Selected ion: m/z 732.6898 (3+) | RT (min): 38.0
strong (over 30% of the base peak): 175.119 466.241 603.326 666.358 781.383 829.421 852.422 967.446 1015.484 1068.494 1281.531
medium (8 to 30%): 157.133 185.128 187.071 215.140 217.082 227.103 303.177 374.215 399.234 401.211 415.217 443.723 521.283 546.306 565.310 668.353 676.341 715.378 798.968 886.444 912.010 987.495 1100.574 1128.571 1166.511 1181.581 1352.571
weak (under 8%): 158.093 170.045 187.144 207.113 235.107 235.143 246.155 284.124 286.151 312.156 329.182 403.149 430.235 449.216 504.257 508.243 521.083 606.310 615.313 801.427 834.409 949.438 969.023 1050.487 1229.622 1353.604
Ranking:
1. RIEFGPEGELTDADTVYQR (99%)
Mods: none
Formula: C95H146N26O34
Theoretical neutral mass: 2195.0495 Da
Error: -0.9 ppm
Intensity explained: 77%
Cleavages seen: 15 of 18
Source protein: DUF4292 domain-containing protein (MXAN_4668, Q1D3D9)
Peak assignments:
158.093 y1-NH3
175.119 y1
187.071 int EG
187.144 int LT-CO
215.140 int LT
217.082 int TD
227.103 int PE
284.124 int GPE
286.151 y2-NH3
303.177 y2
399.234 b3
403.149 int TDAD
415.217 b7 2+
443.723 b8 2+
449.216 y3-NH3
466.241 y3
508.243 b9 2+
546.306 b4
565.310 y4
603.326 b5
606.310 b11-H2O 2+
615.313 b11 2+
666.358 y5
781.383 y6
801.427 a7
829.421 b7
834.409 y7-H2O
852.422 y7
886.444 b8
949.438 y8-H2O
967.446 y8
987.495 a9
1015.484 b9
1050.487 y9-H2O
1068.494 y9
1100.574 a10
1128.571 b10
1181.581 y10
1229.622 b11

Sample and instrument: The specimen is from Myxococcus xanthus DK 1622. Conditions of this sample: strain: DK1622 derivative. For digestion, trypsin was used. Acquisition was done on Q Exactive.